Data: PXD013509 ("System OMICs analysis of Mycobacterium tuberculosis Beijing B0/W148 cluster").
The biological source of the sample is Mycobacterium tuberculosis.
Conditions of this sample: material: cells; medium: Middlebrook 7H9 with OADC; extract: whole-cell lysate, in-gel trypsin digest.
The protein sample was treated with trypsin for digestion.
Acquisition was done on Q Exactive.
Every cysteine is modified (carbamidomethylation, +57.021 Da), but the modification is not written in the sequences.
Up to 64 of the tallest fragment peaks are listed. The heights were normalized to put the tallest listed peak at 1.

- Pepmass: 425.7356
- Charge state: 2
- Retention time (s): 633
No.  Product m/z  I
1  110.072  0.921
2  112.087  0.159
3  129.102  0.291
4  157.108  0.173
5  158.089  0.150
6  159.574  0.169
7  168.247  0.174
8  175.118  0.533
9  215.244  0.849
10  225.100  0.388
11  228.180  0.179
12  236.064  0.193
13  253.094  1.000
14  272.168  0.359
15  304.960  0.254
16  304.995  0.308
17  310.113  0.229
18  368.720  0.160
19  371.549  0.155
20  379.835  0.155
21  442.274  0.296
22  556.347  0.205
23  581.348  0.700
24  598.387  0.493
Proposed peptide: DHGLRPR
Estimated confidence: 98%
Modifications: none
Formula: C35H59N15O10
Intensity explained: 60%
Cleavages seen: 4 of 6
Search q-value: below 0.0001
Species: Mycobacterium tuberculosis
Precursor neutral mass: 849.457 Da
Residues the ladder does not order: D1-H2, L4-R5
Labelled peaks:
m/z 110.072: imm. H
m/z 112.087: imm. R-NH3
m/z 157.108: y1-H2O
m/z 158.089: y1-NH3
m/z 175.118: y1
m/z 225.100: a2
m/z 253.094: b2
m/z 272.168: y2
m/z 310.113: b3
m/z 581.348: y5-NH3
m/z 598.387: y5